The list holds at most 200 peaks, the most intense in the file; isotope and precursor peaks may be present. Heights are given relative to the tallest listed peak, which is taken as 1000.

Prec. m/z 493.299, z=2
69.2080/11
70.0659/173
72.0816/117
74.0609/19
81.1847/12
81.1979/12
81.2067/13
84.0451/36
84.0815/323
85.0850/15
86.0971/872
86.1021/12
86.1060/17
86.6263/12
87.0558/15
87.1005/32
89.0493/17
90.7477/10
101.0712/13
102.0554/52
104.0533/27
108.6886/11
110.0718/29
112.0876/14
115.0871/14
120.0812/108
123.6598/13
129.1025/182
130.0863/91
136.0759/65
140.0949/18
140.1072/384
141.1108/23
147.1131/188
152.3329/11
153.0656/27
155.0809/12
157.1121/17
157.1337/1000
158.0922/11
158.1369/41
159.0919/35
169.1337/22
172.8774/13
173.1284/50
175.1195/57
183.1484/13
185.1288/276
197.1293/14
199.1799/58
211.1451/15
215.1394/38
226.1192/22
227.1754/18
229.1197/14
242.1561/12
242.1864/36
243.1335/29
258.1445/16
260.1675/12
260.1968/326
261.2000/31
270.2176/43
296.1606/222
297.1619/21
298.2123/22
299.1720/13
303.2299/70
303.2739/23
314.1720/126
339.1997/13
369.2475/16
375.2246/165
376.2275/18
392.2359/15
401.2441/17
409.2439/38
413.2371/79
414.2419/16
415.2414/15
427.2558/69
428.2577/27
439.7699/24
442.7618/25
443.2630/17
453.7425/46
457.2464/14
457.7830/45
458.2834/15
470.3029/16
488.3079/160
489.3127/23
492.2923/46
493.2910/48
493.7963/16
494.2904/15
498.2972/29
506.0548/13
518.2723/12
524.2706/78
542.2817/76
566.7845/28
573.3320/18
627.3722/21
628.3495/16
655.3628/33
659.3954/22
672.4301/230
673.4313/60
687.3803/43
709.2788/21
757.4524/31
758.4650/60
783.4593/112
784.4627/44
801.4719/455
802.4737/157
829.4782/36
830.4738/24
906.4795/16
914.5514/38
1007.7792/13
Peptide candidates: {"ALEK(prop)IDLK": "90%"}
Chemical formula: C45H80N10O14
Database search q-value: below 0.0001
Protein: Large ribosomal subunit protein uL3 (RPL3, P39023)
Residues: 359-366
Protein's organism: Homo sapiens
Neutral mass: 984.583 Da
Peak labels: 84.0451 immonium E-H2O, 84.0815 immonium K-NH3, 85.0850 immonium K-NH3 13C, 86.0971 immonium L/I, 102.0554 immonium E, 129.1025 y1-H2O, 130.0863 y1-NH3, 147.1131 y1, 157.1337 a2, 158.1369 a2 13C, 185.1288 b2, 215.1394 int. LE-CO, 229.1197 int. ID, 242.1864 y2-H2O, 243.1335 int. LE, 260.1968 y2, 261.2000 y2 13C, 270.2176 int. K(prop)I-CO, 296.1606 b3-H2O, 297.1619 b3-H2O 13C, 298.2123 int. K(prop)I, 314.1720 b3, 375.2246 y3, 376.2275 y3 13C, 392.2359 y6-H2O²⁺, 401.2441 y6²⁺, 409.2439 int. LEK(prop)-H2O, 413.2371 int. K(prop)ID, 414.2419 int. K(prop)ID 13C, 427.2558 int. LEK(prop), 428.2577 int. LEK(prop) 13C, 457.7830 y7²⁺, 458.2834 y7²⁺ 13C, 470.3029 y4-H2O, 488.3079 y4, 489.3127 y4 13C, 498.2972 b4, 542.2817 int. EK(prop)ID, 672.4301 y5, 673.4313 y5 13C, 783.4593 y6-H2O, 784.4627 y6-H2O 13C, 801.4719 y6, 802.4737 y6 13C, 914.5514 y7

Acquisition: Species sampled: Homo sapiens. Sample details: strain: U2OS; material: cells (histone gel bands from total extract). Proteins were digested with trypsin. The measurements used Q Exactive HF as the mass spectrometer and HCD for fragmentation.